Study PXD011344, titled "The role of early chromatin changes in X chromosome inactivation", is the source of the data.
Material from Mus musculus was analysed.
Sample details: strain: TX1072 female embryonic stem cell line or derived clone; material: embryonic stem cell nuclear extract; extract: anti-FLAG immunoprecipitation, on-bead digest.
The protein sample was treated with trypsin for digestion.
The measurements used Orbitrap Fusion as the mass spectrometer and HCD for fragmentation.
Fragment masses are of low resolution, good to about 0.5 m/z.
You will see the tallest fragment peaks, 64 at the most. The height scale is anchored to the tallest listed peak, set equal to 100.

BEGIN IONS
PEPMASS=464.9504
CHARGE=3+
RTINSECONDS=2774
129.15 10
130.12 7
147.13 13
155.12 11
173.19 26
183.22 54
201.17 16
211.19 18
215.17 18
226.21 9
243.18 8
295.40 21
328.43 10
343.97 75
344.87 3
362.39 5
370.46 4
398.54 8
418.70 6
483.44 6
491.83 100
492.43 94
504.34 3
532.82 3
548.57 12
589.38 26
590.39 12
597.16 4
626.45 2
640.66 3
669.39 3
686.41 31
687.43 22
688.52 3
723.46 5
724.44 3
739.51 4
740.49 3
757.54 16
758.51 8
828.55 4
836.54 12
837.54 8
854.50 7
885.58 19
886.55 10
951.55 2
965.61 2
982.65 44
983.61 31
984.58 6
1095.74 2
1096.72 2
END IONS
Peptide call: LSPLPGAPRPFLK (99%)
PTMs: none; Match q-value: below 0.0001; Species: Mus musculus; Neutral mass: 1391.829 Da; Residues the ladder does not order: P8-R9, P10-L12
Annotated peaks: {"y1": 147.13, "y4": 504.34, "y6": 757.54, "y7": 828.55, "y8": 885.58, "y9": 982.65, "y9^2+": 491.83, "y9^3+": 328.43, "y10": 1095.74, "y10^2+": 548.57, "y11^2+": 597.16, "y12^2+": 640.66, "b2": 201.17, "y1-H2O": 129.15, "y2-NH3": 243.18, "b2-H2O": 183.22, "a2": 173.19, "y6 isotope": 758.51, "y8 isotope": 886.55, "y9 isotope": 983.61, "y10 isotope": 1096.72}